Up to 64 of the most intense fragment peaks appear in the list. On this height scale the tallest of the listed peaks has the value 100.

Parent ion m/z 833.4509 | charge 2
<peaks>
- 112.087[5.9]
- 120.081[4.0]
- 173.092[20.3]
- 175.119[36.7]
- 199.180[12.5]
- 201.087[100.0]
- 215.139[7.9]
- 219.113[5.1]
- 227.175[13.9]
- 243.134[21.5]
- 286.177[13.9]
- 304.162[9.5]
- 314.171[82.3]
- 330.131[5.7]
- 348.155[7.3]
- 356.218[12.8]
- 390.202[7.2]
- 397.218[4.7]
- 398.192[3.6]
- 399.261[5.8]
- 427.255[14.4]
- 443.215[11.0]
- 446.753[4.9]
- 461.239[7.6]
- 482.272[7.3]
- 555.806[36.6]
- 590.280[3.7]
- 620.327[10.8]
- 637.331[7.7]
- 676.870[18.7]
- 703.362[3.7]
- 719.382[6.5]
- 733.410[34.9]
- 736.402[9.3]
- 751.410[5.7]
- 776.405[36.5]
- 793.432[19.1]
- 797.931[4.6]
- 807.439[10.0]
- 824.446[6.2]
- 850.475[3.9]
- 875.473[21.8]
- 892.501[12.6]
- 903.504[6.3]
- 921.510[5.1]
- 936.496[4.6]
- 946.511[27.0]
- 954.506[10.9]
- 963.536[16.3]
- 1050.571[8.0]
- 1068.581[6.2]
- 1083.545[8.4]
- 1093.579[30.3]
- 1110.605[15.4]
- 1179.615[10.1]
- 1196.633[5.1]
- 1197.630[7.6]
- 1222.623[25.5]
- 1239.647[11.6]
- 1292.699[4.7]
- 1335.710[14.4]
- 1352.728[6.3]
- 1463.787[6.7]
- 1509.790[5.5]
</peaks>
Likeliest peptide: AEILEFAVGYLRER (prob. 0.99)
Modified residues: none
Precursor error: -0.8 ppm
Bonds covered: 10 of 13
Neutral mass: 1664.887 Da
Order taken from the database: G9-R12
Explained peaks:
mz,ion
112.087,R-NH3 immonium
120.081,F immonium
173.092,a2
175.119,y1
199.180,internal IL-CO
201.087,b2
215.139,internal EI-CO
219.113,internal FA
227.175,internal IL
243.134,internal EI
286.177,a3
304.162,y2
314.171,b3
348.155,internal EFA
356.218,internal EIL
390.202,internal LEF
399.261,a4
427.255,b4
446.753,y7²⁺
461.239,internal LEFA
482.272,y8²⁺
555.806,y9²⁺
620.327,y10²⁺
676.870,y11²⁺
703.362,b6
719.382,y5-NH3
733.410,y12²⁺
776.405,y6-NH3
793.432,y6
797.931,y13²⁺
824.446,precursor-H2O²⁺
875.473,y7-NH3
892.501,y7
946.511,y8-NH3
963.536,y8
1093.579,y9-NH3
1110.605,y9
1222.623,y10-NH3
1239.647,y10
1335.710,y11-NH3
1352.728,y11

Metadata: Sample conditions: run type: standard. Peptide fragmentation: HCD. These are synthetic peptides, not a digest.